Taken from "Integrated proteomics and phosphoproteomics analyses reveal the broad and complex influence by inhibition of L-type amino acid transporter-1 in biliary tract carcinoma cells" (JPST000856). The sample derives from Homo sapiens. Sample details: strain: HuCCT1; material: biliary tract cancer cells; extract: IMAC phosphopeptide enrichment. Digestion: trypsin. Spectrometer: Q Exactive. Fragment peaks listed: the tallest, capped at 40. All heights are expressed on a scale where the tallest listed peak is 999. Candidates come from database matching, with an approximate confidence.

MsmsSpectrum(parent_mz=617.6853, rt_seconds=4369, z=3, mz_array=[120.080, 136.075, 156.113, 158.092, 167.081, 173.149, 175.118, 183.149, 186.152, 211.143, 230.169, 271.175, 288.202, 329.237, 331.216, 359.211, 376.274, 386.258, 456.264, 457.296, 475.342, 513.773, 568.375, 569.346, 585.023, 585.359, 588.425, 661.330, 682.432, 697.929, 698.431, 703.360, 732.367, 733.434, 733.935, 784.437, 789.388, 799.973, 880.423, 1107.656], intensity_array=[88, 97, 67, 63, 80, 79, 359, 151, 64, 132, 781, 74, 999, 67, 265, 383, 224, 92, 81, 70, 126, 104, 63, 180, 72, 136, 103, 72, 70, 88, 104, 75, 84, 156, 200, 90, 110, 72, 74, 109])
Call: [TMT6plex]-EPLIIS[Phospho]K[TMT6plex]EDIR (65%); alternatively [TMT6plex]-EPLILS[Phospho]K[TMT6plex]EDIR (35%)
The I/L forms fit the peaks equally well.
Precursor neutral mass: 1850.034 Da
Peak annotations (first sequence):
y1 +R 175.118
y2 +I 288.202
b1 +[TMT6plex]-E 359.211
b2 +P 456.264
b3 +L 569.346
b4 +I 682.432
y1-NH3 158.092
y2-NH3 271.175
y10-H3PO4++ 697.929
b9-H3PO4++ 733.434
a1 331.216
prec-H3PO4+++ 585.023
PL-CO internal 183.149
PL internal 211.143
tag ion 230.169
prec-H3PO4+++ iso1 585.359
y10-H3PO4++ iso1 698.431
b9-H3PO4++ iso1 733.935